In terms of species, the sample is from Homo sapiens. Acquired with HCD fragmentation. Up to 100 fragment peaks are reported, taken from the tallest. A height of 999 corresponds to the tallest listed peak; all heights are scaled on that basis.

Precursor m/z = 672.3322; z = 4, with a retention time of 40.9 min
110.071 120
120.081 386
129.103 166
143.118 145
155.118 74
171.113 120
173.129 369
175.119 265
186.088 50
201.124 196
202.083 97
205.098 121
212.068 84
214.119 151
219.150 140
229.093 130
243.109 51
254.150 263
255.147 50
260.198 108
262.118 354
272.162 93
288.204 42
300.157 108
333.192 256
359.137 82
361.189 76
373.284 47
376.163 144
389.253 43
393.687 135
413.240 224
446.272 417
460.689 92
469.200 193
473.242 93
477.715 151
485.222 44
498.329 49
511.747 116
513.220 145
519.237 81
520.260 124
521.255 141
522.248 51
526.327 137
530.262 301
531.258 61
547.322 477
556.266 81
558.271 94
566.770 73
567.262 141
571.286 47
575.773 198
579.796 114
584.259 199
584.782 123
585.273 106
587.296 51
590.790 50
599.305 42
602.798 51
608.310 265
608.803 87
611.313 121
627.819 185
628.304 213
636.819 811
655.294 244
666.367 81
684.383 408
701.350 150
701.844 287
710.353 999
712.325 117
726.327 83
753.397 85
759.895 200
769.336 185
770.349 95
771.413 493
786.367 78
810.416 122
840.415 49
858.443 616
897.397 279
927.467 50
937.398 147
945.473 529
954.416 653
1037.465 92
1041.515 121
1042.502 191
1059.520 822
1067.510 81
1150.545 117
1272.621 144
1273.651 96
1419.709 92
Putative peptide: NNFHAAGGQGLTVFGGVNSSSHTGTLR
ID confidence: very strong, 99%
Also possible: n/a
Precursor error: -0.4 ppm
Bond coverage: 25 of 26
From protein: Tyrosine-protein kinase Fyn (FYN, P06241)
Location: 51-77
Organism: Homo sapiens
Measured neutral mass: 2685.300 Da
Residues whose order the peaks leave open: none
Fragment annotation: y1 (175.119), y2 (288.204), y3 (389.253), y4 (446.272), y5 (547.322), y6 (684.383), y7 (771.413), y8 (858.443), y9 (945.473), y9(2+) (473.242), y10 (1059.520), y10(2+) (530.262), y11(2+) (579.796), y12(2+) (608.310), y13 (1272.621), y13(2+) (636.819), y14 (1419.709), y14(2+) (710.353), y15(2+) (759.895), y16(2+) (810.416), b2 (229.093), b3 (376.163), b4 (513.220), b5 (584.259), b6 (655.294), b7 (712.325), b8 (769.336), b9 (897.397), b10 (954.416), b10(2+) (477.715), b11 (1067.510), b12(2+) (584.782), y6-H2O (666.367), y7-H2O (753.397), y9-H2O (927.467), y10-H2O (1041.515), y10-NH3 (1042.502), y10-H2O(2+) (521.255), y11-NH3(2+) (571.286), y12-H2O(2+) (599.305), y13-H2O(2+) (627.819), y13-NH3(2+) (628.304), y14-H2O(2+) (701.350), y14-NH3(2+) (701.844), b2-NH3 (212.068), b3-NH3 (359.137), b10-NH3 (937.398), b10-NH3(2+) (469.200), b12-H2O (1150.545), b12-H2O(2+) (575.773), a5 (556.266), internal GL-CO (143.118), internal GL (171.113), internal TV-CO (173.129), internal GQ (186.088), internal TV (201.124), internal NS (202.083), internal FG (205.098), internal VN (214.119), internal GGQ (243.109), internal GLT-H2O (254.150), internal NF (262.118), internal GLT (272.162), internal VFGG (361.189), imm H (110.071), imm F (120.081)